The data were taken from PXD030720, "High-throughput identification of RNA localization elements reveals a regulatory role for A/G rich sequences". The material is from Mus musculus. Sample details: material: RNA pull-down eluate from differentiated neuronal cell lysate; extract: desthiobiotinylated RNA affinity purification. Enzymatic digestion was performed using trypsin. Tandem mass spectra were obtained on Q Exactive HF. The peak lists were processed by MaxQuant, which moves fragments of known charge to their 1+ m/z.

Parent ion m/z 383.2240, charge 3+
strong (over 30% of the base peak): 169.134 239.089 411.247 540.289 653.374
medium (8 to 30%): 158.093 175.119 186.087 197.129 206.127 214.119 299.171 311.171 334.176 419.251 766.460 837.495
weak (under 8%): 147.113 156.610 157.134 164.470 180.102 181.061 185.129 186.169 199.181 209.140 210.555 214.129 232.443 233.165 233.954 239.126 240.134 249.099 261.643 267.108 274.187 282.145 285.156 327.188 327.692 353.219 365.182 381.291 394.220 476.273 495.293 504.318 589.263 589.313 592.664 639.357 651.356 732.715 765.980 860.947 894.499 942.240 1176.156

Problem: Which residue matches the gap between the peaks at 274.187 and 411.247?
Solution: It works out to 137.060, which fits histidine (H) (residue mass 137.059).

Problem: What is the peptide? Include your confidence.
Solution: PVNAIIEHVR
Match probability: 99%

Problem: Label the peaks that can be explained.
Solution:
y1: 175.119
y2: 274.187
y3: 411.247
y3++: 206.127
y4: 540.289
y5: 653.374
y5++: 327.188
y6: 766.460
y7: 837.495
y7++: 419.251
y8++: 476.273
b2: 197.129
b3: 311.171
b5: 495.293
y1-NH3: 158.093
y3-NH3: 394.220
y4-H2O++: 261.643
b4-NH3: 365.182
a2: 169.134
internal AI-CO: 157.134
internal AI: 185.129
internal NA: 186.087
internal VN: 214.119
internal EH-H2O: 249.099
internal EH: 267.108
internal VNA: 285.156
internal NAI: 299.171

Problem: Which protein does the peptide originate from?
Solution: Staphylococcal nuclease domain-containing protein 1 (Snd1, Q78PY7), residues 194 to 203.

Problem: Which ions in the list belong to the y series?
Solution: y1, y2, y3, y4, y5, y6, y7 and y8.